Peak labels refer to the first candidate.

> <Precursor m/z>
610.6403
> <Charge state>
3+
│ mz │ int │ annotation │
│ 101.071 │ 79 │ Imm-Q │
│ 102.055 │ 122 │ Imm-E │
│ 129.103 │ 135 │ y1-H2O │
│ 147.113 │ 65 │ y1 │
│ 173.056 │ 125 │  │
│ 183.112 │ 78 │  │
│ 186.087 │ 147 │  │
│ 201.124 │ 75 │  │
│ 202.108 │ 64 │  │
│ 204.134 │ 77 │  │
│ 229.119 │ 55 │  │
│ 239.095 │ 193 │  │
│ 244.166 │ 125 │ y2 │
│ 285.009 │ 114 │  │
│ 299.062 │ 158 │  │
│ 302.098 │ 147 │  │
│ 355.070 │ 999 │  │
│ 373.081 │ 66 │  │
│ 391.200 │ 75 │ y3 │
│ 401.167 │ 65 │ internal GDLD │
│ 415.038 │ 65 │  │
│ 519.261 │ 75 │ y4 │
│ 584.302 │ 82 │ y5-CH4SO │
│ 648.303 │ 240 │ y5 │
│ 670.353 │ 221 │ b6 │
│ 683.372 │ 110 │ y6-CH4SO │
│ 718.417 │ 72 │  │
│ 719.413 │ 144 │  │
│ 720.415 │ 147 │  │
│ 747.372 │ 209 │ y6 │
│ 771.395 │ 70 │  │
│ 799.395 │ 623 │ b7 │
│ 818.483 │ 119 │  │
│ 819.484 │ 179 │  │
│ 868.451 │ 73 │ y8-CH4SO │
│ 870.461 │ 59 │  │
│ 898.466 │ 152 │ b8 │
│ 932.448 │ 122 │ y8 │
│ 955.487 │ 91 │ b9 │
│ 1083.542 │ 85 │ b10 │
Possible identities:
* LRGDLDEVGQVEQM[Oxidation]PK (99%)
Monoisotopic mass: 1828.8989 Da
Precursor error: +0.1 ppm
Intensity explained: 47%
Bonds covered: 10 of 15
Neutral mass: 1828.899 Da
Order not shown by the fragments: L1-D6

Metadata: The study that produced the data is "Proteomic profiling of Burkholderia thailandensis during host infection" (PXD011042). Species listed for the study: Homo sapiens and Burkholderia thailandensis. Cleavage enzyme: trypsin. These spectra were measured on Q Exactive.